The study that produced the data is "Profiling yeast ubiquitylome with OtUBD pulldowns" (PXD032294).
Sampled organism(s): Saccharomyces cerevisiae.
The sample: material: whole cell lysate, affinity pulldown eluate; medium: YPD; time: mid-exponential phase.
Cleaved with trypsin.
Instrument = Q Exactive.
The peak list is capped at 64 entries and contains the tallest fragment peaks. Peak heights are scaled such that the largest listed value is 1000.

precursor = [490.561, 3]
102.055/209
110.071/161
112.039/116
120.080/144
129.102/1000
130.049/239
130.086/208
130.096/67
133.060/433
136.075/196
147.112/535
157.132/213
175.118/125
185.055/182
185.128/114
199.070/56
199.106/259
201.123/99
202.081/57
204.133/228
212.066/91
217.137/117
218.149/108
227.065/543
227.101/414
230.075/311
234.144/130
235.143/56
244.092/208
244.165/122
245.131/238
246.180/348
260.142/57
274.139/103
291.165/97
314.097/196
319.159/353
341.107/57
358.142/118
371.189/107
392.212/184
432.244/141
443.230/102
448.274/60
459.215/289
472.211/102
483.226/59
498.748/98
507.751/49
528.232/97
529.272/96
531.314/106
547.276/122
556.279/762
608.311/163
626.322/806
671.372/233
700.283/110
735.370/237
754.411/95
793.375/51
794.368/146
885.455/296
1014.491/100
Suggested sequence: [Acetyl]-SDNPEMKPHGTSK, high
PTMs: acetylation on the N-terminus | Monoisotopic mass: 1468.6616 Da | Cleavages seen: 10 of 12 | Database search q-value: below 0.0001 | From protein: Phosphatidate cytidylyltransferase (CDS1, P38221) | Protein positions: 2-14 | Taxon: Saccharomyces cerevisiae | Neutral mass: 1468.661 Da | Stretches of unproven order: D2-N3, G10-T11
Assignments:
y1	147.112
y2	234.144
y4	392.212
y5	529.272
y6	626.322
y7	754.411
y8	885.455
y8^2	443.230
y9	1014.491
y9^2	507.751
y10^2	556.279
y10^3	371.189
b1	130.049
y1-18	129.102
y1-17	130.086
y6-18	608.311
y9-18^2	498.748
y10-18^2	547.276
b2-18	227.065
b3-18	341.107
a1	102.055
internal PEM	358.142
Imm-H	110.071